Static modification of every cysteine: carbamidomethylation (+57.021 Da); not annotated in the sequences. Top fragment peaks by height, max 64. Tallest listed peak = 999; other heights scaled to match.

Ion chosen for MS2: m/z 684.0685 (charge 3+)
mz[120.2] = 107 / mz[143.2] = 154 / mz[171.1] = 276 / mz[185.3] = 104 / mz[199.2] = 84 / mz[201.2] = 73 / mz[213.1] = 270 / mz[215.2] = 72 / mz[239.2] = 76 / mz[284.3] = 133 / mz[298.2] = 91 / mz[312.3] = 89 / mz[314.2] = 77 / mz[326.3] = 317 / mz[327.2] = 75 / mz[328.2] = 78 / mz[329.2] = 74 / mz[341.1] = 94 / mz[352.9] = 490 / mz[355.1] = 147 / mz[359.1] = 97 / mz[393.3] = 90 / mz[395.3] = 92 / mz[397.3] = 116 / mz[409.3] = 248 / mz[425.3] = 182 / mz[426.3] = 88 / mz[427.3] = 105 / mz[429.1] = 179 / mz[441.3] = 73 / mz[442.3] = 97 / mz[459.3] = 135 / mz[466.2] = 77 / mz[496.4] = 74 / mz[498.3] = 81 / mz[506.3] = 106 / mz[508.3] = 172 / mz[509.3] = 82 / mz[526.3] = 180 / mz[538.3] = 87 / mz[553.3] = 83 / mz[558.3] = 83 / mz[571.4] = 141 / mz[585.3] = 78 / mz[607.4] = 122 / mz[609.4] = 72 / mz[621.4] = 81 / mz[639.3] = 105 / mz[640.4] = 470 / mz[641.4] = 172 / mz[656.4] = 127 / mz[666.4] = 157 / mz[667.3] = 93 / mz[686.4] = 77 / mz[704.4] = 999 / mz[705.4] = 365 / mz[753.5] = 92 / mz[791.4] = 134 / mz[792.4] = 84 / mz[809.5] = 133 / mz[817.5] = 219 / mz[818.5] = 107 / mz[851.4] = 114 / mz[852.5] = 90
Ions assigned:
393.3,y3 +M[+15.9949]VK
506.3,y4 +L
607.4,y5 +T
704.4,y6 +P
352.9,y6++
817.5,y7 +I
409.3,y7++
621.4,y11++
171.1,b2 +AV
284.3,b3 +L
496.4,b5 +PD
609.4,b6 +L
809.5,b8 +TV
686.4,y6-H2O
791.4,b8-H2O
705.4,y6 isotope
792.4,b8-H2O isotope
818.5,y7 isotope
Peptide: AVLPDLTVPDLVIPTLM[+15.9949]VK (prob. 0.50); or AVIPDLTVPDLVIPTLM[+15.9949]VK (prob. 0.50)
The sequence fits with Ile and with Leu.
Neutral mass: 2049.184 Da

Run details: The biological material was derived from Salmonella phage SPN3US. The peptides result from digestion with trypsin. The measurements were made on Orbitrap Fusion Lumos. Low-resolution MS/MS; allow 0.5 m/z on fragment masses.